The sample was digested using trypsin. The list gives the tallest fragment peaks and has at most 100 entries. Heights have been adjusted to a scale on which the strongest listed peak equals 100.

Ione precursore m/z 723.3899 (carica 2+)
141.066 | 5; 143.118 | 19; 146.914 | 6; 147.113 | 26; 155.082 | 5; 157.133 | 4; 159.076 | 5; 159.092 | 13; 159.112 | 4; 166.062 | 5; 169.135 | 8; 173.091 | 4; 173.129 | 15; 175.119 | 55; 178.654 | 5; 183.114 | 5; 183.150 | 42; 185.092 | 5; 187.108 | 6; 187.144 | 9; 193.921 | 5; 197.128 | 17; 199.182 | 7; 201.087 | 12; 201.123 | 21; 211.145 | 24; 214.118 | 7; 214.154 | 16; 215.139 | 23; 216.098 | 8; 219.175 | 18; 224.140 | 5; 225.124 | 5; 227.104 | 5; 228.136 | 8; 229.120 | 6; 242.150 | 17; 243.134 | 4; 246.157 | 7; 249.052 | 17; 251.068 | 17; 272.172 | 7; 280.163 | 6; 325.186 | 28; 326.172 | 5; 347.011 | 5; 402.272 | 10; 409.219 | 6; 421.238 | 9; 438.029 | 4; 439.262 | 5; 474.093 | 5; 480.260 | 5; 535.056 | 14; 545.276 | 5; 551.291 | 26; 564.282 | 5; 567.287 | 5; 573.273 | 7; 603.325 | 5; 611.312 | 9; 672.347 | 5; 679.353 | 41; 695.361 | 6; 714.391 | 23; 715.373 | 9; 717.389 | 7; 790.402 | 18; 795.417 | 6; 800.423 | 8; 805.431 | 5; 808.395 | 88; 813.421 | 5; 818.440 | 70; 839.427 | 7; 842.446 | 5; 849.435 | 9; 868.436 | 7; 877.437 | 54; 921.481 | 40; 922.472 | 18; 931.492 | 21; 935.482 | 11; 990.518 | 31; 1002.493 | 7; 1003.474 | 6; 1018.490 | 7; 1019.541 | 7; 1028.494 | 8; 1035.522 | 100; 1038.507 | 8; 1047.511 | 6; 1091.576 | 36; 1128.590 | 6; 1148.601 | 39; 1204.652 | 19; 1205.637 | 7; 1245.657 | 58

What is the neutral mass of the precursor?
1444.765 Da [(m/z − 1.00728) × 2].

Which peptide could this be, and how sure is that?
1. LSPLNLEQAAYAR (almost certain)

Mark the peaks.
* 173.129 = a2
* 175.119 = y1
* 183.114 = b2-H2O
* 201.123 = b2
* 246.157 = y2
* 280.163 = b3-H2O
* 325.186 = internal PLN
* 409.219 = y3
* 480.260 = y4
* 551.291 = y5
* 679.353 = y6
* 714.391 = p-H2O(2+)
* 808.395 = y7
* 921.481 = y8
* 1018.490 = y9-NH3
* 1035.522 = y9
* 1148.601 = y10
* 1245.657 = y11

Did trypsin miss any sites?
None.

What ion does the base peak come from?
m/z 1035.522 is identified as y9, representing the last 9 residues (NLEQAAYAR), charge 1+.

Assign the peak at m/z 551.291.
The peak at m/z 551.291 is the ion y5, which here means the last 5 residues (AAYAR), charge 1+.